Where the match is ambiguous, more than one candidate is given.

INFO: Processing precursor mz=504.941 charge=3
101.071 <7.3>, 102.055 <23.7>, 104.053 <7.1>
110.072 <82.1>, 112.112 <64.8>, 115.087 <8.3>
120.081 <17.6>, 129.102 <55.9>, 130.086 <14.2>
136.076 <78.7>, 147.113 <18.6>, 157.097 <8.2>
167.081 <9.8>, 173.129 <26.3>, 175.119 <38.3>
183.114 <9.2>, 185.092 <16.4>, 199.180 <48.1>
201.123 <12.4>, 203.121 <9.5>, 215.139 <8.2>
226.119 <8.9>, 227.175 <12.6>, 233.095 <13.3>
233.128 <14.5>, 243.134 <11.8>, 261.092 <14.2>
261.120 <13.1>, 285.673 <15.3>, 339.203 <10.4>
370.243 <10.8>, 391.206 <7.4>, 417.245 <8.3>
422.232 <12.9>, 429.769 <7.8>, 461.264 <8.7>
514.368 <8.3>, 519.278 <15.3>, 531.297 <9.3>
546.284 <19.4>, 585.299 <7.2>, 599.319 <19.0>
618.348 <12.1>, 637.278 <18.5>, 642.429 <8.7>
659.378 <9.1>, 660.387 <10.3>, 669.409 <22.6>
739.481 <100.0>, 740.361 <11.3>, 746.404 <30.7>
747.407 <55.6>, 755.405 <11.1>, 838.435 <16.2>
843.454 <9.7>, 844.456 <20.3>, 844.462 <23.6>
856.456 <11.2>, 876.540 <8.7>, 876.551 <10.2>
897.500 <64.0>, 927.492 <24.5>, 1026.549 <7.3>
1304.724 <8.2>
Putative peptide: LLEMVATHVGSVEK, probability 99%
PTMs: none | Molecular formula: C66H113N17O21S | Monoisotopic mass: 1511.8018 Da | Cleavages seen: 8 of 13 | Protein: Kinetochore protein NDC80 homolog (NDC80, O14777) | Residues: 585-598 | Taxon: Homo sapiens | Neutral mass: 1511.801 Da | Order not fixed by the main ion series: E3-M4, G10-E13
Marked peaks:
101.071 <7.3> <?>, 102.055 <23.7> <imm. E>, 104.053 <7.1> <imm. M>
110.072 <82.1> <imm. H>, 112.112 <64.8> <?>, 115.087 <8.3> <?>
120.081 <17.6> <?>, 129.102 <55.9> <y1-H2O>, 130.086 <14.2> <y1-NH3>
136.076 <78.7> <?>, 147.113 <18.6> <y1>, 157.097 <8.2> <?>
167.081 <9.8> <?>, 173.129 <26.3> <?>, 175.119 <38.3> <?>
183.114 <9.2> <?>, 185.092 <16.4> <?>, 199.180 <48.1> <a2>
201.123 <12.4> <?>, 203.121 <9.5> <?>, 215.139 <8.2> <?>
226.119 <8.9> <?>, 227.175 <12.6> <b2>, 233.095 <13.3> <?>
233.128 <14.5> <?>, 243.134 <11.8> <?>, 261.092 <14.2> <?>
261.120 <13.1> <?>, 285.673 <15.3> <?>, 339.203 <10.4> <?>
370.243 <10.8> <?>, 391.206 <7.4> <?>, 417.245 <8.3> <?>
422.232 <12.9> <?>, 429.769 <7.8> <?>, 461.264 <8.7> <?>
514.368 <8.3> <?>, 519.278 <15.3> <y5>, 531.297 <9.3> <?>
546.284 <19.4> <?>, 585.299 <7.2> <?>, 599.319 <19.0> <?>
618.348 <12.1> <y6>, 637.278 <18.5> <?>, 642.429 <8.7> <?>
659.378 <9.1> <?>, 660.387 <10.3> <?>, 669.409 <22.6> <?>
739.481 <100.0> <?>, 740.361 <11.3> <?>, 746.404 <30.7> <?>
747.407 <55.6> <?>, 755.405 <11.1> <y7>, 838.435 <16.2> <y8-H2O>
843.454 <9.7> <?>, 844.456 <20.3> <?>, 844.462 <23.6> <?>
856.456 <11.2> <y8>, 876.540 <8.7> <?>, 876.551 <10.2> <?>
897.500 <64.0> <?>, 927.492 <24.5> <y9>, 1026.549 <7.3> <y10>
1304.724 <8.2> <?>

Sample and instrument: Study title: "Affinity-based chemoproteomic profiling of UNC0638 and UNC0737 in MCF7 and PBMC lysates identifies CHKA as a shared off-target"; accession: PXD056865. The sample originates from Homo sapiens. Recorded for this sample: strain: MCF7; material: whole cell lysate; extract: affinity pull-down on immobilised UNC0965 (biotinylated UNC0638). The enzyme used for digestion was trypsin. Spectra were acquired on Q Exactive. Fragment m/z values are singly charged equivalents where a charge could be assigned, and as recorded otherwise.